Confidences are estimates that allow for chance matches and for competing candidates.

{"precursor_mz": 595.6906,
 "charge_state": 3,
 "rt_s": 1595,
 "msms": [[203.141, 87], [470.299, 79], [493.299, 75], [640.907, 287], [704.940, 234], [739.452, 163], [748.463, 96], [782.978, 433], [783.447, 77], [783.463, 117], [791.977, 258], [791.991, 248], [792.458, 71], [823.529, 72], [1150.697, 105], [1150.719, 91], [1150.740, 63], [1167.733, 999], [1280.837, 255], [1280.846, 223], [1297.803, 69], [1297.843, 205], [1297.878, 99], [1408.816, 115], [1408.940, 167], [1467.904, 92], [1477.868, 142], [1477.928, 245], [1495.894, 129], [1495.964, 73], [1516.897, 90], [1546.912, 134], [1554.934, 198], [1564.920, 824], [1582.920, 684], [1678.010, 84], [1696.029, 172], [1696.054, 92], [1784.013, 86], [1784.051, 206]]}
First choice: VLRLTRTVLDLQSSLA - 90%
Formula: C78H141N23O24
Monoisotopic mass: 1784.0520 Da
Mass error: -1.1 ppm
Backbone bonds with an ion: 7 of 15
Source protein: EMILIN-2 (EMILIN2, Q9BXX0)
Marked peaks: 1167.733 (b10) | 1564.920 (b14-H2O) | 1582.920 (b14) | 782.978 (b14-H2O²⁺) | 640.907 (b11²⁺) | 791.977 (b14²⁺) | 1280.837 (b11) | 704.940 (b12²⁺) | 1554.934 (y14-H2O) | 1696.029 (b15) | 739.452 (b13-H2O²⁺) | 1477.868 (b13-H2O) | 1495.894 (b13) | 1408.816 (b12) | 1150.697 (b10-NH3) | 748.463 (b13²⁺) | 1467.904 (a13) | 203.141 (y2) | 1678.010 (b15-H2O) | 470.299 (b8²⁺) | 783.447 (b14-NH3²⁺) | 823.529 (b7-NH3)

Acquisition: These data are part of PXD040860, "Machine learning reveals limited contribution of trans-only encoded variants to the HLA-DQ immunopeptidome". Sampled organism(s): Homo sapiens. Conditions of this sample: run type: fraction series; strain: IHW09060; material: HLA-homozygous B lymphoblastoid cells; medium: RPMI with 15% fetal bovine serum and sodium pyruvate; extract: HLA-DQ-bound peptides (SPVL3 antibody affinity eluate); fraction: RP-HPLC fraction 24. The samples were not digested with a protease. Run on TripleTOF 5600.